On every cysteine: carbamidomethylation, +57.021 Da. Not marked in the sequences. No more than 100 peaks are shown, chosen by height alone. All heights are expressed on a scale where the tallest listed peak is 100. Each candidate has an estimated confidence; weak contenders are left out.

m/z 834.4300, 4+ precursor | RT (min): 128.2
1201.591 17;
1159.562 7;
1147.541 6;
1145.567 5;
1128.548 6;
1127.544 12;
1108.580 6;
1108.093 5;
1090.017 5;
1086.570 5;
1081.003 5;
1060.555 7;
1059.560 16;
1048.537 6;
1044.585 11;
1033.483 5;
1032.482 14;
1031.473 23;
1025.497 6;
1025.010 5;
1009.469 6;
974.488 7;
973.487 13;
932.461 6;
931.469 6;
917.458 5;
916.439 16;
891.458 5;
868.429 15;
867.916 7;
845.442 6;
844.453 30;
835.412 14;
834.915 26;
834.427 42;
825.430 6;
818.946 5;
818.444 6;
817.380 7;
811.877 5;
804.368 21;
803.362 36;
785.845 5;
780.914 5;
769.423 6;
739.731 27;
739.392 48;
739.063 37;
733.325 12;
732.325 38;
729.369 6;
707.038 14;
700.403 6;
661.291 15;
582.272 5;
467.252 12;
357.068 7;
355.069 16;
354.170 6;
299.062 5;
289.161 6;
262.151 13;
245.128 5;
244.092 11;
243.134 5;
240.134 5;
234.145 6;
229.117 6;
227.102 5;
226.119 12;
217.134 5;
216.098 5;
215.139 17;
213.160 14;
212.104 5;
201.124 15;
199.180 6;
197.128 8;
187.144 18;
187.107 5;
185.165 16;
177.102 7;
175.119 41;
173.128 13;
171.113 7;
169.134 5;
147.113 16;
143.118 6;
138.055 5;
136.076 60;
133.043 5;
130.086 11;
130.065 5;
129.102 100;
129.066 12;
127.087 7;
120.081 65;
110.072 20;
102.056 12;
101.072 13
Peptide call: KKQQDVLGFLEAN[Deamidated]KIGFEEKDIAANEENR [toss-up, 45%] or KKQQDVLGFLEANKIGFEEKDIAANEENR selected as M+1 [long shot, 20%] or KKQQ[Deamidated]DVLGFLEANKIGFEEKDIAANEENR [long shot, 10%] or KKQ[Deamidated]QDVLGFLEANKIGFEEKDIAANEENR [long shot, 10%]
Protein match: Adapter SH3BGRL (SH3BGRL, O75368) | Taxon: Homo sapiens | Measured neutral mass: 3333.691 Da
Identified fragments (best match):
| m/z | ion |
|---|---|
| 101.072 | imm. Q |
| 102.056 | imm. E |
| 120.081 | imm. F |
| 129.102 | b2++ |
| 175.119 | y1 |
| 289.161 | y2 |
| 661.291 | y5 |
| 732.325 | y6 |
| 733.325 | y6 iso1 |
| 803.362 | y7 |
| 804.368 | y7 iso1 |
| 834.427 | p++++ |
| 867.916 | y15++ |
| 916.439 | y8 |
| 1025.010 | y18++ |
| 1031.473 | y9 |
| 1032.482 | y9 iso1 |
| 1033.483 | y9 iso2 |
| 1044.585 | b9 |
| 1081.003 | y19-NH3++ |
| 1159.562 | y10 |
| 1201.591 | b21-NH3++ |

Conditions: Source species: Homo sapiens. The peptides come from proteins digested with trypsin. Fragmentation technique: HCD.